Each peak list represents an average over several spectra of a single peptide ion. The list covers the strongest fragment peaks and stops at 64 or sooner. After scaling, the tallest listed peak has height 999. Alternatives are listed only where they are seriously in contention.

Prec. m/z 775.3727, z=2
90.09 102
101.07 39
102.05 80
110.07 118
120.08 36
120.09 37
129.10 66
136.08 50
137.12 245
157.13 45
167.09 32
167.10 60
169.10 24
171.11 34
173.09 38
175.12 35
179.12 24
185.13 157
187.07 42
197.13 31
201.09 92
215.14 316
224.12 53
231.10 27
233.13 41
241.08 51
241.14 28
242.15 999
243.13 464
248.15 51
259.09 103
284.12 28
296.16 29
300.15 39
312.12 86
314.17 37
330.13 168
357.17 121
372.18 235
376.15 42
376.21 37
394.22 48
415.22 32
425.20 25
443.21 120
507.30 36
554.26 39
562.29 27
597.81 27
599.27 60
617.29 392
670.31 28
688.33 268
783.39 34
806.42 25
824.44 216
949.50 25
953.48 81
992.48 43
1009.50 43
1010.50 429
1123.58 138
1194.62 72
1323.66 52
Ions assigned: 243.13 b2 +IE, 372.18 b3 +E, 443.21 b4 +A, 425.20 b4-H2O, 215.14 a2, 415.22 a4, 102.05 E immonium, 136.08 Y immonium
Candidates:
  IEEALGEK(deam)APYN(deam)GR(cit) (0.90)
Modifications: deamidation on K8, deamidation on N12 and citrullination on R14 | Backbone bonds with an ion: 3 of 13

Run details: Organism: Escherichia coli. Fragmentation type: HCD.